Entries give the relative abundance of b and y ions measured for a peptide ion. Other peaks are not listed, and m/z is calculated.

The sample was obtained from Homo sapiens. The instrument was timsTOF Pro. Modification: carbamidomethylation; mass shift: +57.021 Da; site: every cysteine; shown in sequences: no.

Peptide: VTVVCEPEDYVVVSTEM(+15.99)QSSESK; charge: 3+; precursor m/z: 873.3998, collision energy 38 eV
<pre>
300.192,57.6 b3
363.187,65.7 y3
399.260,12.1 b4
450.219,78.8 y4
471.198,81.8 y8++
521.721,51.5 y9++
537.251,74.8 y5
559.291,100.0 b5
565.237,47.5 y10++
614.772,69.7 y11++
664.306,26.3 y12++
665.310,92.9 y6
688.333,47.5 b6
812.345,44.4 y7
941.388,40.4 y8
965.933,45.5 y17++
1029.456,65.7 b9
1030.454,10.1 y18++
1042.436,36.4 y9
1110.470,50.5 y19++
1129.468,65.7 y10
1192.519,34.4 b10
1228.536,60.6 y11
1291.588,10.1 b11
1327.605,41.4 y12
1390.656,37.4 b12
</pre>

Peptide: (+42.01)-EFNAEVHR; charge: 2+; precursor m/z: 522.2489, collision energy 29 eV
<pre>
312.178,53.1 y2
319.129,46.4 b2
411.246,38.8 y3
433.172,62.7 b3
504.209,27.5 b4
540.289,73.5 y4
611.326,47.5 y5
725.369,100.0 y6
732.320,12.8 b6
869.379,16.3 b7
872.437,22.4 y7
</pre>

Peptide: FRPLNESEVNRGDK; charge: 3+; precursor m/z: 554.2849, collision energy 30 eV
<pre>
304.177,35.3 b2
319.161,29.1 y3
344.690,26.2 y6++
379.203,64.7 b6++
409.212,24.2 y7++
422.719,29.5 b7++
452.728,22.5 y8++
475.262,33.6 y4
514.314,21.7 b4
517.249,22.1 y9++
574.271,20.9 y10++
589.305,48.8 y5
628.357,16.8 b5
630.813,10.7 y11++
671.847,22.5 b11++
679.339,34.8 y12++
688.374,100.0 y6
757.390,30.3 y13++
757.399,16.4 b6
757.871,49.2 b13++
817.416,25.0 y7
844.431,22.9 b7
904.448,55.3 y8
973.474,5.3 b8
1033.491,21.3 y9
</pre>

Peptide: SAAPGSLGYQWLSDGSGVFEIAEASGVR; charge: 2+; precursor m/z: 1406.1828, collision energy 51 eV
<pre>
274.187,68.8 y2
418.241,100.0 y4
471.220,26.4 b6
489.278,33.0 y5
584.304,46.2 b7
618.321,11.3 y6
641.325,32.1 b8
689.358,50.0 y7
802.442,84.0 y8
804.389,35.8 b9
932.447,10.4 b10
1078.553,21.7 y10
1118.526,9.4 b11
1231.611,76.4 b12
1234.643,68.8 y12
1433.670,23.6 b14
1580.755,20.8 y16
</pre>

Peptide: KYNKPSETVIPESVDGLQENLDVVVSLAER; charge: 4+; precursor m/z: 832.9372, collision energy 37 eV
<pre>
337.695,40.5 y6++
375.199,18.2 y3
406.208,23.5 b3
474.743,33.3 b8++
488.283,48.5 y4
524.277,30.3 b9++
534.303,21.6 b4
575.315,85.6 y5
580.819,100.0 b10++
631.356,21.6 b5
672.362,17.0 y12++
674.383,76.1 y6
693.867,14.0 b12++
718.388,11.0 b6
736.391,24.2 y13++
737.383,21.6 b13++
773.452,71.2 y7
786.917,20.5 b14++
821.444,29.2 y15++
844.430,11.4 b15++
847.431,39.4 b7
872.520,23.1 y8
872.941,31.4 b16++
929.483,16.3 b17++
948.479,24.2 b8
987.547,50.0 y9
993.513,9.9 b18++
1047.547,22.4 b9
1058.034,23.5 b19++
1085.055,9.5 y20++
1100.631,4.2 y10
1115.055,20.5 b20++
1160.631,4.2 b10
1171.597,15.9 b21++
1214.674,19.3 y11
1229.111,23.1 b22++
1278.645,27.3 b23++
1343.717,4.2 y12
1386.726,4.5 b12
1471.775,11.7 y13
</pre>